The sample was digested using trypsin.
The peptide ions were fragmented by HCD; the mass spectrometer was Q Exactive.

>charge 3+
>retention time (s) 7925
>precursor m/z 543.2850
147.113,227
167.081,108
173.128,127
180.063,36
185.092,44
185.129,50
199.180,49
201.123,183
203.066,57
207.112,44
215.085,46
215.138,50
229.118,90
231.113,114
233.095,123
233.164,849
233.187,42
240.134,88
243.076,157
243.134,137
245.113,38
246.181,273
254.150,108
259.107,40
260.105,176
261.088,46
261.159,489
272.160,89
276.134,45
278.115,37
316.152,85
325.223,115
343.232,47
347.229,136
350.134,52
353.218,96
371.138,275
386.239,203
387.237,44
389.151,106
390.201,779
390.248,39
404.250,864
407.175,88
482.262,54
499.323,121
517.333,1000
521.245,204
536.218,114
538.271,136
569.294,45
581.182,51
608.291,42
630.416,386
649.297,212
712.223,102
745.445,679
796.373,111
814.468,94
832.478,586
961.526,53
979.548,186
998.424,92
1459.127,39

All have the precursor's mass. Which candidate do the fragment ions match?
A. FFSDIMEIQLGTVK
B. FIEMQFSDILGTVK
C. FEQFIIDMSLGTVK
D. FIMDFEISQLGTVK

(B)

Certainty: 99%
Marked peaks:
ion	m/z
y1	147.113
int TV-CO	173.128
int TV	201.123
int SD	203.066
int IE-CO	215.138
int DI	229.118
int EM-CO	233.095
a2	233.164
int IE	243.134
y2	246.181
int LGT-H2O	254.150
int MQ	260.105
int EM	261.088
b2	261.159
int LGT	272.160
int QF	276.134
int SDI	316.152
y3	347.229
int FSD	350.134
int EMQ-H2O	371.138
y4-H2O	386.239
int EMQ	389.151
b3	390.201
y4	404.250
int MQF	407.175
y5-H2O	499.323
y5	517.333
b4	521.245
int EMQF	536.218
y6	630.416
b5	649.297
y7	745.445
b6	796.373
y8-H2O	814.468
y8	832.478
y9-H2O	961.526
y9	979.548
b8	998.424